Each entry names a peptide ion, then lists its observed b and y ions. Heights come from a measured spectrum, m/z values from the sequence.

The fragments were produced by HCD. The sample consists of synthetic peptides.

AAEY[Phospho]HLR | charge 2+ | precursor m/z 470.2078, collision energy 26
143.0815 35 b2
175.1190 18 y1
272.1241 6 b3
288.2030 10 y2
334.6494 15 y4²⁺
399.1707 47 y5²⁺
425.2619 15 y3
434.6893 100 y6²⁺
515.1537 4 b4
652.2126 4 b5
668.2916 31 y4
765.2968 5 b6
797.3342 47 y5
868.3713 8 y6

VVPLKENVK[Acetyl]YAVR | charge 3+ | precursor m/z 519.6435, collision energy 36
175.1190 26 y1
199.1441 27 b2
274.1874 8 y2
339.7003 3 y5²⁺
345.2245 26 y3
389.2345 2 y6²⁺
508.2878 89 y4
574.8248 72 y9²⁺
631.3668 33 y10²⁺
678.3933 61 y5
679.8932 47 y11²⁺
777.4617 22 y6
891.5047 60 y7
1020.5472 100 y8
1148.6422 43 y9
1261.7263 11 y10

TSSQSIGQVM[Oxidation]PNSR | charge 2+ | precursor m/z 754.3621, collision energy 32
175.1190 5 y1
189.0870 19 b2
262.1510 5 y2
276.1190 3 b3
376.1939 3 y3
404.1776 8 b4
452.7189 1 y8²⁺
473.2467 86 y4
491.2096 11 b5
509.2609 2 y9²⁺
552.7770 1 y10²⁺
604.2937 4 b6
620.2820 40 y5
719.3505 25 y6
789.3737 2 b8
847.4091 14 y7
888.4421 4 b9
904.4305 100 y8
1017.5146 24 y9
1104.5466 30 y10
1232.6052 3 y11
1319.6372 2 y12

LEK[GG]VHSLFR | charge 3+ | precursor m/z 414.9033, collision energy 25
175.1190 6 y1
243.1339 21 b2
322.1874 8 y2
330.1848 12 y5²⁺
361.2032 5 b5²⁺
379.7190 9 y6²⁺
404.7192 2 b6²⁺
435.2714 9 y3
461.2613 2 b7²⁺
485.2718 3 b3
500.7880 87 y7²⁺
522.3035 41 y4
565.3093 100 y8²⁺
584.3402 2 b4
659.3624 30 y5
758.4308 14 y6

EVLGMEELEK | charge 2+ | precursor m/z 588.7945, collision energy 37
147.1128 39 y1
229.1183 53 b2
276.1554 31 y2
342.2024 3 b3
389.2395 41 y3
399.2238 3 b4
518.2820 24 y4
524.2732 8 y9²⁺
647.3246 33 y5
778.3651 24 y6
835.3866 100 y7
948.4706 42 y8

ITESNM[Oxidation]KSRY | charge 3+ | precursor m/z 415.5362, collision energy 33
182.0812 5 y1
215.1390 14 b2
338.1823 21 y2
350.6760 12 y5²⁺
407.6974 9 y6²⁺
410.6971 18 b7²⁺
425.2143 100 y3
451.2134 62 y7²⁺
515.7347 27 y8²⁺
553.3093 75 y4
566.2586 79 y9²⁺
700.3447 22 y5
814.3876 15 y6
820.3869 25 b7
901.4196 61 y7

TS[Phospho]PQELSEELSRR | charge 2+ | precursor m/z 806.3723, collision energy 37
175.1190 55 y1
331.2201 2 y2
418.2521 4 y3
438.7303 5 y7²⁺
495.2724 24 y8²⁺
531.3362 13 y4
559.7936 6 y9²⁺
623.8229 4 y10²⁺
660.3787 13 y5
672.3493 100 y11²⁺
789.4213 5 y6
876.4534 19 y7
989.5374 12 y8
1118.5801 10 y9
1246.6385 6 y10

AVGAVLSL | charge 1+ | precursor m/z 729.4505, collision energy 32
171.1128 8 b2
219.1339 11 y2
228.1343 49 b3
299.1714 100 b4
332.2180 5 y3
398.2398 35 b5
431.2864 2 y4
511.3239 8 b6
598.3559 2 b7

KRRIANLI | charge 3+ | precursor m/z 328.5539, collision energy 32
132.1019 12 y1
221.1559 2 b3²⁺
313.2165 5 b5²⁺
370.2379 100 b6²⁺
426.7800 9 b7²⁺
739.4686 3 b6

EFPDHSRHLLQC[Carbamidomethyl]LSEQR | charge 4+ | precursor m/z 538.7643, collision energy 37
175.1190 19 y1
277.1183 3 b2
303.1775 40 y2
411.5439 1 b10³⁺
432.2201 19 y3
503.7281 2 b8²⁺
519.2521 100 y4
555.2864 4 y13³⁺
560.2701 4 b9²⁺
616.8122 7 b10²⁺
625.9796 4 y15³⁺
632.3362 20 y5
680.8415 8 b11²⁺
763.8964 5 y12²⁺
792.3669 14 y6
832.4259 5 y13²⁺
889.9394 3 y14²⁺
920.4254 4 y7
1033.5095 2 y8
1119.5330 1 b9

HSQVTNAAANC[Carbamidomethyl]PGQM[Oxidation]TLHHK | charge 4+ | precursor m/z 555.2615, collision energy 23
225.0982 1 b2
277.1401 18 b5²⁺
284.1717 2 y2
334.1616 6 b6²⁺
353.1568 8 b3
369.6801 53 b7²⁺
405.1987 22 b8²⁺
440.7172 5 b9²⁺
446.8729 4 y11³⁺
452.2252 27 b4
470.5519 6 y12³⁺
494.2310 8 y13³⁺
517.9100 5 y14³⁺
532.7689 36 y9²⁺
553.2729 9 b5
555.9243 19 y15³⁺
577.7540 4 b11²⁺
589.6069 2 y16³⁺
612.7842 19 y10²⁺
667.3158 33 b6
669.8057 50 y11²⁺
705.3243 100 y12²⁺
738.3529 27 b7
740.8428 74 y13²⁺
776.3614 25 y14²⁺
809.3900 8 b8
833.3829 26 y15²⁺
880.4272 3 b9
1064.5305 5 y9